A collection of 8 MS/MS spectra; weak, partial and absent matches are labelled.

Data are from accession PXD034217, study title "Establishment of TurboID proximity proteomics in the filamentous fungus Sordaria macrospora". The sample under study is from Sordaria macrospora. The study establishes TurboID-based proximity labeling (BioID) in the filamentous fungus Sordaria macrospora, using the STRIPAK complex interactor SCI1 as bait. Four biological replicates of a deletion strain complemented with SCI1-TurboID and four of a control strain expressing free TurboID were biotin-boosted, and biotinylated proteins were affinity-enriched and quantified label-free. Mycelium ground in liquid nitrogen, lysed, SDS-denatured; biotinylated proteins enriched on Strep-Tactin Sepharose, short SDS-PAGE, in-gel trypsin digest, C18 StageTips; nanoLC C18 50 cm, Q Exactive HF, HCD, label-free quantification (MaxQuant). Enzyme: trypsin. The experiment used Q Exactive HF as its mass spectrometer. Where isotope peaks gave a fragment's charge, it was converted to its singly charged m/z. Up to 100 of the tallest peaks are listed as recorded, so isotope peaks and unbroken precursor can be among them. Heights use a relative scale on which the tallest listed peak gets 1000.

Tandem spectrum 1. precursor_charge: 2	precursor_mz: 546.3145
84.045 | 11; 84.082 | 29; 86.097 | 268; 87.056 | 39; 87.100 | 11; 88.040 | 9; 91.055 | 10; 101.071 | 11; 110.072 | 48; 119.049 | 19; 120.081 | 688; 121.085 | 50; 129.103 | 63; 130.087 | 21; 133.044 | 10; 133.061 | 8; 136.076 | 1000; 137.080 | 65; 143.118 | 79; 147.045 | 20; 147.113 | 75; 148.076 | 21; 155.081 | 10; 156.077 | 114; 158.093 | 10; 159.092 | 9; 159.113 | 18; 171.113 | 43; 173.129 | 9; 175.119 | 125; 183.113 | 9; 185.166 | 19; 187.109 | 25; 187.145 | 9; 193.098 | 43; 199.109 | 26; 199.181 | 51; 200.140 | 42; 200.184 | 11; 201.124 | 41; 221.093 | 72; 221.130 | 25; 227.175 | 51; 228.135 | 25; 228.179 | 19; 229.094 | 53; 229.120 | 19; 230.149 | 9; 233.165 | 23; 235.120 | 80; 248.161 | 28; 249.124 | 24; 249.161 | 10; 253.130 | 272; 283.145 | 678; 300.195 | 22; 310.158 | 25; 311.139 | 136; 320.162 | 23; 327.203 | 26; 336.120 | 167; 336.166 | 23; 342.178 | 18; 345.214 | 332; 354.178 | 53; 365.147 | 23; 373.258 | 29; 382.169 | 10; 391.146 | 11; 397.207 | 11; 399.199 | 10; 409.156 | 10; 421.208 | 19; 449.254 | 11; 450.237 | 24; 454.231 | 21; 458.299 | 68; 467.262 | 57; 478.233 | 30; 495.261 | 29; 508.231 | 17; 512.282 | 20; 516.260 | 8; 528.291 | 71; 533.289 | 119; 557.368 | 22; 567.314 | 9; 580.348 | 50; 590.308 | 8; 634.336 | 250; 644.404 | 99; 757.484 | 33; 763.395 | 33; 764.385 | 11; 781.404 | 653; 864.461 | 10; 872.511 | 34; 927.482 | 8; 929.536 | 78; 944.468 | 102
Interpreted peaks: 86.097 imm(L/I) | 87.056 imm(N) | 87.100 imm(L/I) M+1 | 110.072 imm(H) | 143.118 a2 | 156.077 y1 | 171.113 b2 | 235.120 y2-H2O | 253.130 y2 | 336.166 y3-H2O | 354.178 y3 | 382.169 b4-NH3 | 399.199 b4 | 449.254 y4-H2O | 467.262 y4 | 495.261 b5-NH3 | 512.282 b5 | 580.348 y5
Interpretation: GLNNIILTPH, 90%
PTMs: none; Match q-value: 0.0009; Observed mass: 1090.614 Da

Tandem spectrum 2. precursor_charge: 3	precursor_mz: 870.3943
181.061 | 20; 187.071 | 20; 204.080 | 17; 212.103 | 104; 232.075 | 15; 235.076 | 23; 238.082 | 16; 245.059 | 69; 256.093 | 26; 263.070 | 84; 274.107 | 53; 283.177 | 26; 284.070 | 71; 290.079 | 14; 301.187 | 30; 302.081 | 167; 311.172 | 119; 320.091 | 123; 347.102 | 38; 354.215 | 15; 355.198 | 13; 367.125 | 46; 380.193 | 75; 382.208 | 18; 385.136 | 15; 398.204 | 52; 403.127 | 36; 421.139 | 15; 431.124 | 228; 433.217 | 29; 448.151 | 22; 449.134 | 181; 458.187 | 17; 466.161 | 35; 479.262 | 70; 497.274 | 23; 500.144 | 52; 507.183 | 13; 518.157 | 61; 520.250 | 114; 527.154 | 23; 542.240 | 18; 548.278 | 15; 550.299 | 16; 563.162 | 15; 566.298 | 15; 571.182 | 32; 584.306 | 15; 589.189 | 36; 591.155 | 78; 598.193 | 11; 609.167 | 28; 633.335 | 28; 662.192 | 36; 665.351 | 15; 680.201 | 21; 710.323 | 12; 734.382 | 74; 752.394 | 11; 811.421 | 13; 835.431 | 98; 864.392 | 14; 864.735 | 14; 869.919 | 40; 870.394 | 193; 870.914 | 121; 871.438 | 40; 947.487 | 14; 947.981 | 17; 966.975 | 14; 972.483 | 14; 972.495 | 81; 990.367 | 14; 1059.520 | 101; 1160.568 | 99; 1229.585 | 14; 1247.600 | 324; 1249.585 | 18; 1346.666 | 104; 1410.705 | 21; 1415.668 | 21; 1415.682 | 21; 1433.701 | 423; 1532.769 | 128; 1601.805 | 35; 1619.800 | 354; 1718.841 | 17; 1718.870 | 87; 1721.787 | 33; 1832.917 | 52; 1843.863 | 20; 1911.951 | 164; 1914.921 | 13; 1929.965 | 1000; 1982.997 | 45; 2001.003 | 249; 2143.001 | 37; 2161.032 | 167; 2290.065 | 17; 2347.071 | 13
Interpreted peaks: 187.071 internal-GE | 204.080 internal-C(cam)A-CO | 212.103 internal-PN | 232.075 internal-C(cam)A | 235.076 a2 | 245.059 b2-H2O | 256.093 b3-CH4SO | 263.070 b2 | 290.079 internal-EC(cam) | 302.081 b3-H2O | 311.172 internal-PNV | 320.091 b3 | 347.102 internal-GEC(cam) | 382.208 internal-APNV | 385.136 b4-CH4SO | 398.204 internal-PNVS | 421.139 a4 | 431.124 b4-H2O | 433.217 y5 | 449.134 b4 | 497.274 internal-PNVSV | 520.250 y6 | 584.306 internal-PNVSVS | 591.155 b5-H2O | 609.167 b5 | 633.335 y7 | 662.192 b6-H2O | 680.201 b6 | 734.382 y8 | 835.431 y9 | 864.392 p-H2O+++ | 870.394 p+++ | 972.483 y10 | 990.367 b9 | 1059.520 y11 | 1160.568 y12 | 1229.585 y13-H2O | 1247.600 y13 | 1346.666 y14 | 1415.682 y15-H2O | 1433.701 y15 | 1532.769 y16 | 1601.805 y17-H2O | 1619.800 y17 | 1718.870 y18 | 1832.917 y19 | 1911.951 y20-H2O | 1929.965 y20 | 1982.997 y21-H2O | 2001.003 y21 | 2161.032 y22 | 2290.065 y23
Interpretation: (fo)-M(ox)SGEC(cam)APNVSVSVSTSHTTISGGGSR, 60%; alternatively M(ox)S(fo)GEC(cam)APNVSVSVSTSHTTISGGGSR, 30%
The fragments leave the site open.
Observed mass: 2608.161 Da

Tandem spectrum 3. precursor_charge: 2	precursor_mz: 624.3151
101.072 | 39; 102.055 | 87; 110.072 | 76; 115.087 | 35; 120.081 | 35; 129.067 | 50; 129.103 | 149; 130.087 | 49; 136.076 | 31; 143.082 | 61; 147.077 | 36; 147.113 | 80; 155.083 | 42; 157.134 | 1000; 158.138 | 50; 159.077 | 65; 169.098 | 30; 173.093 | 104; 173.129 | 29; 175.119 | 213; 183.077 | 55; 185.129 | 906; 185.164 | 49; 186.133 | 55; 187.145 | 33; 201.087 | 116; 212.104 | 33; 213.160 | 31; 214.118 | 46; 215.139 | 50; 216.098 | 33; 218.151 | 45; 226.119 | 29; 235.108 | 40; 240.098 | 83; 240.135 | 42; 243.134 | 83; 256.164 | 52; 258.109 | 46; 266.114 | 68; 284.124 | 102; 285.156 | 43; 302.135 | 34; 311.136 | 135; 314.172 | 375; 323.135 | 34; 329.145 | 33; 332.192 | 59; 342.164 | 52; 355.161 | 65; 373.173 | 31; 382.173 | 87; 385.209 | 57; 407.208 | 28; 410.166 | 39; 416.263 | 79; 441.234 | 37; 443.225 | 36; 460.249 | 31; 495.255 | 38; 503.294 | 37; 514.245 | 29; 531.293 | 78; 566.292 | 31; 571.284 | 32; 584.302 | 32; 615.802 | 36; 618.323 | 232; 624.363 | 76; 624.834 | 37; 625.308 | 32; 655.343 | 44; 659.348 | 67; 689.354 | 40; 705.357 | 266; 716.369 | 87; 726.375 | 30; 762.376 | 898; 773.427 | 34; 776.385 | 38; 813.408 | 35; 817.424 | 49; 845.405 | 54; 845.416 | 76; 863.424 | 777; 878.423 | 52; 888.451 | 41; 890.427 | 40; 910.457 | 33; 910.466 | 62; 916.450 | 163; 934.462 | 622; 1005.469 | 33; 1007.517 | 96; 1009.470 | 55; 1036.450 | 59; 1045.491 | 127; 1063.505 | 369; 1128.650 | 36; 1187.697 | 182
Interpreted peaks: 101.072 internal-GA-CO | 102.055 imm(E) | 129.067 internal-GA | 155.083 internal-AT-H2O | 157.134 a2 | 158.138 a2 M+1 | 159.077 internal-TG | 173.093 internal-AT | 175.119 y1 | 183.077 internal-EA-H2O | 185.129 b2 | 186.133 b2 M+1 | 201.087 internal-EA | 215.139 internal-LE-CO | 243.134 internal-LE | 284.124 internal-EAT-H2O | 302.135 internal-EAT | 314.172 b3 | 385.209 b4 | 416.263 y4 | 531.293 y5 | 615.802 p-NH3++ | 618.323 y6 | 705.357 y7 | 762.376 y8 | 845.416 y9-H2O | 863.424 y9 | 916.450 y10-H2O | 934.462 y10 | 1045.491 y11-H2O | 1063.505 y11
Interpretation: ALEATGSSS(fo)GAIR, 50%; alternatively ALEATGSS(fo)SGAIR, 35%
The fragments leave the site open.
Observed mass: 1246.616 Da

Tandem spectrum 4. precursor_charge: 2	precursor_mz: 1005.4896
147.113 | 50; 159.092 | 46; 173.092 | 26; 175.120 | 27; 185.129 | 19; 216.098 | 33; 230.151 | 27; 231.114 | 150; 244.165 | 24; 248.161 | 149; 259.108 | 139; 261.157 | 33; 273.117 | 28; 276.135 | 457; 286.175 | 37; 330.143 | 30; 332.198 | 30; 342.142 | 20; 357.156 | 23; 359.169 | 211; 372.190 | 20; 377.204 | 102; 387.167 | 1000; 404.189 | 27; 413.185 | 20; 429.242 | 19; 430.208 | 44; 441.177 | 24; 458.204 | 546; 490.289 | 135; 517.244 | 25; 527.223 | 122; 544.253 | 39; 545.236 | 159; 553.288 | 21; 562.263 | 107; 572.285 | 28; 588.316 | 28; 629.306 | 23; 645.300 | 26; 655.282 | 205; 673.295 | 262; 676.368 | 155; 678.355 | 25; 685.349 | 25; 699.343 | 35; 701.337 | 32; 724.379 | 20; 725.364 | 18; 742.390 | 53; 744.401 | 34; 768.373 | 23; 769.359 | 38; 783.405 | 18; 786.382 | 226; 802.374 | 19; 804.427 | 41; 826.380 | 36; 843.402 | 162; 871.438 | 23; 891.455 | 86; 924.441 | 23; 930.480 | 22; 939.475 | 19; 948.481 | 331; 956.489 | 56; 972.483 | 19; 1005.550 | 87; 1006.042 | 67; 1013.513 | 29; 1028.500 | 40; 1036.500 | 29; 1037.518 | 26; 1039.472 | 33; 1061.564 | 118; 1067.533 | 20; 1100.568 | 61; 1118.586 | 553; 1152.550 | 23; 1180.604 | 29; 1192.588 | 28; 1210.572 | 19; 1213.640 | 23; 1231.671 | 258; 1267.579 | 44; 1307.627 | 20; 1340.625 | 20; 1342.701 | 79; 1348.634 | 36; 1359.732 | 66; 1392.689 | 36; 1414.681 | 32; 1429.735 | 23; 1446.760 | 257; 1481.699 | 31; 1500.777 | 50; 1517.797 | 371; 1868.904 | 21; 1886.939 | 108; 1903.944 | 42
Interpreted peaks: 173.092 b2 | 175.120 y1 | 286.175 b3 | 724.379 b7-H2O | 742.390 b7 | 924.441 y7 | 1039.472 y8 | 1067.533 b10-H2O | 1152.550 y9 | 1267.579 y10 | 1348.634 y11-H2O | 1481.699 y12
Interpretation: TALLEDVDIDESQELYR at M+1, 55%; alternatively anything else, 45%
Observed mass: 2008.965 Da (M+1 peak)

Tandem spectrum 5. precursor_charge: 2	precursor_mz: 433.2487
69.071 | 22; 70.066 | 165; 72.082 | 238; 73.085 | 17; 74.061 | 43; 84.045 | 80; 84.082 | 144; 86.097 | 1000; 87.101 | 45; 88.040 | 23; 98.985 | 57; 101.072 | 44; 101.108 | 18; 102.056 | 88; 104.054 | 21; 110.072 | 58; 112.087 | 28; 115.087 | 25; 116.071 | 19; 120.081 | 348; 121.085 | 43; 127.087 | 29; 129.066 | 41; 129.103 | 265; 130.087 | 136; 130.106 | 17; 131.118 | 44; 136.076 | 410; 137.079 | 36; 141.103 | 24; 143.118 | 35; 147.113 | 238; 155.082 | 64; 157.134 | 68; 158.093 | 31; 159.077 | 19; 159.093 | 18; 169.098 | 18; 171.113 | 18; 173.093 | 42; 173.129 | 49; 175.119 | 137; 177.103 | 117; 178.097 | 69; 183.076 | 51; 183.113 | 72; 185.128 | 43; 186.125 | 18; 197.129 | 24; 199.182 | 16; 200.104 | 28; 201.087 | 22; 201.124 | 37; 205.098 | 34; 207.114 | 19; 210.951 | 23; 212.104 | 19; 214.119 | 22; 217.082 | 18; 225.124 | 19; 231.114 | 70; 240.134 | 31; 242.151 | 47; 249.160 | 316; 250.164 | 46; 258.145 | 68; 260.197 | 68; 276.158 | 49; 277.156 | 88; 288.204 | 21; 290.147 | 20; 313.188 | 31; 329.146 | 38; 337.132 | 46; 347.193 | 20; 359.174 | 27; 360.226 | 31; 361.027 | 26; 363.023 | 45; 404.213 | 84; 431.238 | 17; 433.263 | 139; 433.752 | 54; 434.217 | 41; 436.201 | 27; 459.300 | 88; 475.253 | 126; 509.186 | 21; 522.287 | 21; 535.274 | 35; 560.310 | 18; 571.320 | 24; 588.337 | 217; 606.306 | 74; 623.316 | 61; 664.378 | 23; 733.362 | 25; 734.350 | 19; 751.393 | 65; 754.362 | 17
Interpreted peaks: 84.045 imm(E-H2O) | 84.082 imm(K-NH3) | 86.097 imm(L/I) | 87.101 imm(L/I) M+1 | 101.072 internal-AG-CO | 101.108 imm(K) | 102.056 imm(E) | 129.066 internal-AG | 129.103 y1-H2O | 130.087 y1-NH3 | 130.106 y1-H2O M+1 | 136.076 imm(Y) | 137.079 imm(Y) M+1 | 147.113 y1 | 157.134 internal-LA-CO | 173.093 internal-AE-CO | 183.076 internal-AE-H2O | 185.128 internal-LA | 200.104 internal-AGA | 201.087 internal-AE | 242.151 internal-LAG | 249.160 a2 | 250.164 a2 M+1 | 258.145 y2-H2O | 276.158 y2 | 277.156 b2 | 313.188 internal-LAGA | 329.146 internal-AGAE | 347.193 y3 | 404.213 y4 | 475.253 y5 | 571.320 b6-H2O | 588.337 y6
Interpretation: LYLAGAEK at M+1, 99%
PTMs: none; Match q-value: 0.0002; Observed mass: 864.483 Da (M+1 peak)

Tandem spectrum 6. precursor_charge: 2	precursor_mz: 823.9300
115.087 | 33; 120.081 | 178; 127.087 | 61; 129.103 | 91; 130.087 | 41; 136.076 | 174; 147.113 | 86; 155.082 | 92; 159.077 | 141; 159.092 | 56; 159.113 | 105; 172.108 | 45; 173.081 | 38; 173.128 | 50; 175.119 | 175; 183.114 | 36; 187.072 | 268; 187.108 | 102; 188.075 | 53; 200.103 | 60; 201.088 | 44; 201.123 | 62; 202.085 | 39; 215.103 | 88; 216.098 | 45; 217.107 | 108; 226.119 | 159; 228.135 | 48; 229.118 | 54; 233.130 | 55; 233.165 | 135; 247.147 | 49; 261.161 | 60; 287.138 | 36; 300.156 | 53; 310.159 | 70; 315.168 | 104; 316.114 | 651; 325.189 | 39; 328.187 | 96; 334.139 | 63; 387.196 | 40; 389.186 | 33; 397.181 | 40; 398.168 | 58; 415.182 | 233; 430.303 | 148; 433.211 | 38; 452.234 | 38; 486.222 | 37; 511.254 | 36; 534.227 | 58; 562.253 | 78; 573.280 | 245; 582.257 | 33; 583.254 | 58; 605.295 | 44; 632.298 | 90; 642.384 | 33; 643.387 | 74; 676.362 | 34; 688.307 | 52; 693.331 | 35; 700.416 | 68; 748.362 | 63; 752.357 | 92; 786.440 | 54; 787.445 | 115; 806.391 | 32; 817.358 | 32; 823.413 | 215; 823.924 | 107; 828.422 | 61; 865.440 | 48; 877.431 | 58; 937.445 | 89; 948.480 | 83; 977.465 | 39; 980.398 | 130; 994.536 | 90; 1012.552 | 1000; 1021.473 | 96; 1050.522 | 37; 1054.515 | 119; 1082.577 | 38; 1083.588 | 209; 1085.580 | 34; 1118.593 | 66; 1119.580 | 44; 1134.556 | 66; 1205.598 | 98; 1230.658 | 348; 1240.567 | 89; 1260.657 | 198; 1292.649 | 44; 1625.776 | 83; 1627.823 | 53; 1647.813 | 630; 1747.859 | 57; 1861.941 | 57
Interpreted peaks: 129.103 y1-H2O | 130.087 y1-NH3 | 147.113 y1 | 187.108 a2 | 215.103 b2 | 328.187 b3 | 748.362 y7 | 1021.473 y9 | 1134.556 y10 | 1205.598 y11
Interpretation: DVLLALC(cam)LGSEGDRK at M+1, 75%; alternatively anything else, 25%
Observed mass: 1645.845 Da (M+1 peak)

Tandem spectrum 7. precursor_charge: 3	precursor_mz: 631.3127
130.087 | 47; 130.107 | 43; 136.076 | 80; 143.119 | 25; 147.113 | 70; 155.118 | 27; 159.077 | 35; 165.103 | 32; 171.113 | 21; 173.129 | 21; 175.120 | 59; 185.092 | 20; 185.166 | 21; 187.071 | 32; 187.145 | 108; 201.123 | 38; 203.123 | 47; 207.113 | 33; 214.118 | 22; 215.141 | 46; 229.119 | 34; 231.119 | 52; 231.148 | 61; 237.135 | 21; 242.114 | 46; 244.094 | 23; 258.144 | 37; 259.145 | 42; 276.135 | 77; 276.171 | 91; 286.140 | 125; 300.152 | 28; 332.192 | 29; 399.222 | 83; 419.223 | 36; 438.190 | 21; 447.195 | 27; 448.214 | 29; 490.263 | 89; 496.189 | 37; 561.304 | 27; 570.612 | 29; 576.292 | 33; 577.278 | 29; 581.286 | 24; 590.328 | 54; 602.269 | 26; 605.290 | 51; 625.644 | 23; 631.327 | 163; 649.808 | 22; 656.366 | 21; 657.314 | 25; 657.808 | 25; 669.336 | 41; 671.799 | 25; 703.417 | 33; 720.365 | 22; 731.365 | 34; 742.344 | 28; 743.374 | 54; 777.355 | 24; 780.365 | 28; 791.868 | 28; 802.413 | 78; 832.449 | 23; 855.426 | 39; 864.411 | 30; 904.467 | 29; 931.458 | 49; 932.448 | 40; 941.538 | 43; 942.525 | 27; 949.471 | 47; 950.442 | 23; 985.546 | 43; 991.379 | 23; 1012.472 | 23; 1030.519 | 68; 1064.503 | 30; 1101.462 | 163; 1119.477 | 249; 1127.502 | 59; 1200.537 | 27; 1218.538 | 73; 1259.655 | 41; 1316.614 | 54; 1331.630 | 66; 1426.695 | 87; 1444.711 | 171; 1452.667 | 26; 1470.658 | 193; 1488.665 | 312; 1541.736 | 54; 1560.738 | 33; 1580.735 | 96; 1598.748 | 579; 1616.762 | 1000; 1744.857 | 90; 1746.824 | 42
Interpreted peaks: 130.087 y1-NH3 | 147.113 y1 | 159.077 internal-AS | 187.071 internal-DA | 201.123 internal-DI-CO | 229.119 internal-DI | 258.144 y2-NH3 | 259.145 b2-NH3 | 276.171 b2 | 286.140 internal-GDI | 332.192 y3 | 399.222 internal-GDII | 419.223 y4 | 448.214 b4 | 490.263 y5 | 561.304 b5 | 605.290 y6 | 625.644 p-NH3+++ | 657.314 y12-H2O++ | 657.808 y12-NH3++ | 742.344 y7 | 780.365 y14++ | 855.426 y8 | 864.411 b16-H2O++ | 1101.462 y10-H2O | 1119.477 y10 | 1200.537 y11-H2O | 1218.538 y11 | 1331.630 y12 | 1426.695 y13-H2O | 1444.711 y13 | 1541.736 y14-H2O | 1560.738 b14 | 1598.748 y15-H2O | 1616.762 y15 | 1744.857 y16
Interpretation: FKGDIIVPELHDASGQK + a calcium ion in place of two protons (+37.947 Da) (site open), 90%
Observed mass: 1890.916 Da

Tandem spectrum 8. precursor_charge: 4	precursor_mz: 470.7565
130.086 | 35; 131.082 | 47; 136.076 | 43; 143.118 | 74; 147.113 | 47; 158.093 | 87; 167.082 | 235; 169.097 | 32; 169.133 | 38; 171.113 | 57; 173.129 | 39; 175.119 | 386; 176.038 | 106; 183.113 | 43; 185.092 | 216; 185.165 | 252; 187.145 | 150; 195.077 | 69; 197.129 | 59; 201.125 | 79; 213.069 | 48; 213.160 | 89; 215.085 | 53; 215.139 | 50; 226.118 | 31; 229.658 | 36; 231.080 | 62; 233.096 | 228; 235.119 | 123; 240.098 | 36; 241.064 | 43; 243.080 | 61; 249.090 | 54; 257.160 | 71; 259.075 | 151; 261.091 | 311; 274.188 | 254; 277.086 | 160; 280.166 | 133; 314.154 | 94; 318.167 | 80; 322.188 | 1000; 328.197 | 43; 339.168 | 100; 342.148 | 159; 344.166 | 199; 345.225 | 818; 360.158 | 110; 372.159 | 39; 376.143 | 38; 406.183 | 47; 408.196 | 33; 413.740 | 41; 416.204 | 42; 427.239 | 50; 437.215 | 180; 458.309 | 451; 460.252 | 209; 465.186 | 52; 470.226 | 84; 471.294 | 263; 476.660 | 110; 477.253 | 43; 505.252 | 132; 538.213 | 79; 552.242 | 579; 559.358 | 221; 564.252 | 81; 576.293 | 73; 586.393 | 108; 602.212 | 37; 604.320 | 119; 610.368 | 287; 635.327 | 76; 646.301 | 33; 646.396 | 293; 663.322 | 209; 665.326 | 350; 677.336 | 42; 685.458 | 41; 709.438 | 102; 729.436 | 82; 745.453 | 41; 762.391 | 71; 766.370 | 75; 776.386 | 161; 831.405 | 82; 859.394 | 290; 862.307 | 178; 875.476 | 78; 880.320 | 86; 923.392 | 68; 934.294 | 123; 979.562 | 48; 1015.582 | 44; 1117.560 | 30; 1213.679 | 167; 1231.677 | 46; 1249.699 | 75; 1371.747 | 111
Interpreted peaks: 158.093 y1-NH3 | 175.119 y1 | 229.658 y4++ | 233.096 a2 | 243.080 b2-H2O | 257.160 y2-NH3 | 261.091 b2 | 274.188 y2 | 328.197 y3-NH3 | 342.148 b3-H2O | 345.225 y3 | 360.158 b3 | 406.183 internal-PHNG | 408.196 internal-HNGV | 458.309 y4 | 505.252 internal-PHNGV | 559.358 y5 | 604.320 internal-PHNGVV | 745.453 y7 | 1015.582 y10 | 1249.699 y12
Interpretation: EMVISAPHNGVVSTLAVR, 99%
PTMs: none; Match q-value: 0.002; Observed mass: 1878.997 Da